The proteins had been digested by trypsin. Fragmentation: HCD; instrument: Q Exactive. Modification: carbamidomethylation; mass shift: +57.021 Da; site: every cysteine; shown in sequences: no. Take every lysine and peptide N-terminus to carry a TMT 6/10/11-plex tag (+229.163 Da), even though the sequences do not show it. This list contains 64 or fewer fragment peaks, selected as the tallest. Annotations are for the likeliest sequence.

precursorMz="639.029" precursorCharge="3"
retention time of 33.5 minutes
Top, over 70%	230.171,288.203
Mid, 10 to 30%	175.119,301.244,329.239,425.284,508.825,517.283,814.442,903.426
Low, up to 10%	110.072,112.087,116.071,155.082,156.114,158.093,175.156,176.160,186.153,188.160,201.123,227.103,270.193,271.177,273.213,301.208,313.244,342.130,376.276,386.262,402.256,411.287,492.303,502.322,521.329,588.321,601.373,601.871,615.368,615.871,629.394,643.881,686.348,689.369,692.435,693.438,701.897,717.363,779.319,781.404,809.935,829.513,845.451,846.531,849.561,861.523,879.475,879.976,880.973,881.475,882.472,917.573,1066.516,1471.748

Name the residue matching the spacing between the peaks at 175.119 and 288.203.
The difference is 113.084, which corresponds to leucine or isoleucine (L/I), residue mass 113.084.

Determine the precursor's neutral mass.
Mass (neutral) 1914.065 Da, computed as (m/z − 1.00728) × 3.

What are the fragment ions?
175.119 = y1+; 288.203 = y2+; 686.348 = y6+; 1066.516 = y10+; 329.239 = b1+; 492.303 = b2+; 849.561 = b3+; 425.284 = b3++; 502.322 = b5++; 615.368 = b7++; 643.881 = b8++; 814.442 = b11++; 158.093 = y1-NH3+; 270.193 = y2-H2O+; 271.177 = y2-NH3+; 301.244 = a1+; 155.082 = int. PG; 227.103 = int. PE; 342.130 = int. PED; 521.329 = int. YK; 112.087 = R-NH3 immonium; 230.171 = tag ion; 615.871 = b7++ 13C

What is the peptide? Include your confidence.
VYKPGPEGPEDLR (confidence 99%)

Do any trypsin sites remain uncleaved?
Count: 0.

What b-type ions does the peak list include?
b1, b2, b3, b5, b7, b8 and b11.